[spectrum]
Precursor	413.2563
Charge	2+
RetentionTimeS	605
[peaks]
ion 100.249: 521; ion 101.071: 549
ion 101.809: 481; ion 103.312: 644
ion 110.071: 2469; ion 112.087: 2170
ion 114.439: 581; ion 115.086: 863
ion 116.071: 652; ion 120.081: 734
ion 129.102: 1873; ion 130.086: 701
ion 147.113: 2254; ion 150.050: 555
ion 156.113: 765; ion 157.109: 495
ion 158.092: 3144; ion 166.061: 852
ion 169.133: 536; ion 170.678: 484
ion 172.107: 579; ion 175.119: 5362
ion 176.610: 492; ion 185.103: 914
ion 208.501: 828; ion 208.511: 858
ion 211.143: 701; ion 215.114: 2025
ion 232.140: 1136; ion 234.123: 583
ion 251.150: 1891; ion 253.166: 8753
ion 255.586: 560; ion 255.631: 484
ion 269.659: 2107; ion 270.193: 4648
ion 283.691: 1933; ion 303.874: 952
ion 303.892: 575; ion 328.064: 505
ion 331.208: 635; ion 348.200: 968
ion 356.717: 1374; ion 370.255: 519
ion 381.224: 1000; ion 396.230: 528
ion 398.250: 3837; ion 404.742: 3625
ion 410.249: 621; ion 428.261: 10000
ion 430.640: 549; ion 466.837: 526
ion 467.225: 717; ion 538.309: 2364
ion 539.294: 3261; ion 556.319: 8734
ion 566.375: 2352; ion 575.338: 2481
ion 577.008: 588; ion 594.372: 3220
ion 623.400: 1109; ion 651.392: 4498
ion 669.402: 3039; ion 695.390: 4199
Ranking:
1. IRQPVGR, confident, 99%
Calculated mass: 824.4981 Da | Precursor mass error: -0.0 ppm | Matched intensity: 66% | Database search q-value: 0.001 | Organism: Homo sapiens | Precursor neutral mass: 824.498 Da | Peptide ends: one end was not made by the enzyme | Residues whose order the peaks leave open: none
Fragment annotation: 428.261 = y4 | 253.166 = b2-NH3 | 556.319 = y5 | 175.119 = y1 | 270.193 = b2 | 651.392 = b6 | 695.390 = y6-NH3 | 398.250 = b3 | 404.742 = prec-NH3(2+) | 539.294 = y5-NH3 | 594.372 = b5 | 158.092 = y1-NH3 | 566.375 = a5 | 112.087 = imm R-NH3 | 215.114 = y2-NH3 | 356.717 = y6(2+) | 232.140 = y2 | 623.400 = a6 | 381.224 = b3-NH3 | 348.200 = y6-NH3(2+) | 331.208 = y3 | 410.249 = y4-H2O | 101.071 = imm Q | 370.255 = a3 | 157.109 = y1-H2O

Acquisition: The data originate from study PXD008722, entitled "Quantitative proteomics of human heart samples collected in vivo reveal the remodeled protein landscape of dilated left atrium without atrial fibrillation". Source organism: Homo sapiens. Proteins were proteolysed with trypsin. Tandem mass spectra were obtained on Q Exactive by means of HCD fragmentation.